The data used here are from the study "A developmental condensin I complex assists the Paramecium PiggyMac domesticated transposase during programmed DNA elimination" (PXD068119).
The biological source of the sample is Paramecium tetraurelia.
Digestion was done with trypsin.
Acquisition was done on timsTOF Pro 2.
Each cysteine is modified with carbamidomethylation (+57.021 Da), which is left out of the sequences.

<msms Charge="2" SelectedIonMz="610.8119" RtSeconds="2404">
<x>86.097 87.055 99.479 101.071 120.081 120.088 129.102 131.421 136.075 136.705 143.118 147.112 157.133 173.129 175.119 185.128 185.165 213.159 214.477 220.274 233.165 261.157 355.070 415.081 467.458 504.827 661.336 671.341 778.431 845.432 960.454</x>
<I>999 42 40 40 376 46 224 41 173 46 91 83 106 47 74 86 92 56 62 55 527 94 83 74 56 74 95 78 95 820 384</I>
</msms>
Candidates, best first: {"LFDPSVETAGGK": "high, 90%"}
PTMs: none
Formula: C54H85N13O19
Explained intensity: 68%
Measured neutral mass: 1219.609 Da
Ions assigned: 147.112 (y1), 845.432 (y9), 261.157 (b2), 960.454 (b9), 129.102 (y1-H2O), 233.165 (a2), 86.097 (imm(L/I)), 120.081 (imm(F))